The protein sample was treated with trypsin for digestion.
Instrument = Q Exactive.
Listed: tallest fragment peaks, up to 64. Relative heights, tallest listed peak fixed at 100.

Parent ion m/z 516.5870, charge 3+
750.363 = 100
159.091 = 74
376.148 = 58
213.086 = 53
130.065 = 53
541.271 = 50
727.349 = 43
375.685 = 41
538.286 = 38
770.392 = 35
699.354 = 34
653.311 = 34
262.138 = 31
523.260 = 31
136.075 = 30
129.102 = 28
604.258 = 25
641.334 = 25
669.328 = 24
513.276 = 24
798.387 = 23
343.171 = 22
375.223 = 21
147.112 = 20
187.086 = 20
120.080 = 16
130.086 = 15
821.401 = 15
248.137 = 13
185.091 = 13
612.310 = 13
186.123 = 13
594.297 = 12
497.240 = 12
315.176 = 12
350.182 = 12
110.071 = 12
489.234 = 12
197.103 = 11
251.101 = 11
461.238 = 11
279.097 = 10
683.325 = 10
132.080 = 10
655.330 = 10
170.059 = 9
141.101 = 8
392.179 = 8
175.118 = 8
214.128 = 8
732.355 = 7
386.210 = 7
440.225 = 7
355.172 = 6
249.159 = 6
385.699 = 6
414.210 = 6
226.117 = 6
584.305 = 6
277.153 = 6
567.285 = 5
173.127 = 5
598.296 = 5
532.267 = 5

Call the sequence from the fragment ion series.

The precursor has m/z 516.5870 and charge 3+, which gives a neutral mass of 1546.739 Da.

y series | from C-terminus | start H2O + H+ (19.018):
y1 147.112: +128.094 = K
y2 262.138: +115.026 = D
y3 375.223: +113.085 = L/I
y4 538.286: +163.063 = Y
y5 653.311: +115.025 = D
y6 750.363: +97.052 = P
y7 821.401: +71.038 = A
Subtracting the last y ion from MH+: 726.35 = a stretch that the mass alone does not identify

Take a proton (1.007) as the start and read the b series from the N-terminus:
b2 214.128: +213.121 = a mass that would fit G + R, or N + V
b3 343.171: +129.043 = E
b4 440.225: +97.054 = P
b5 541.271: +101.046 = T
b6 727.349: +186.078 = W
b7 798.387: +71.038 = A

That gives <213.121>EPTWAPDYLDK; these steps do not settle the rest. L = Leu or Ile.

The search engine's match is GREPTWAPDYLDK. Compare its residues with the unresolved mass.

213.121: GR, 213.123 by calculation
Its calculated mass is 1546.742 Da, and the precursor gives 1546.739.

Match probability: 0.99
Interpreted peaks:
y1 +K: 147.112
y2 +D: 262.138
y3 +L: 375.223
y4 +Y: 538.286
y5 +D: 653.311
y6 +P: 750.363
y6²⁺: 375.685
y7 +A: 821.401
b2 +GR: 214.128
b3 +E: 343.171
b4 +P: 440.225
b5 +T: 541.271
b6 +W: 727.349
b7 +A: 798.387
y1-H2O: 129.102
y1-NH3: 130.086
y6-H2O: 732.355
b2-NH3: 197.103
b5-H2O: 523.260
b6-H2O²⁺: 355.172
a3: 315.176
a5: 513.276
a6: 699.354
a7: 770.392
int. PD-CO: 185.091
int. PD: 213.086
int. YL-CO: 249.159
int. DY-CO: 251.101
int. YL: 277.153
int. DY: 279.097
int. PDY: 376.148
int. DYL: 392.179
int. PDYL: 489.234
int. PDYLD: 604.258
imm Y: 136.075
imm W: 159.091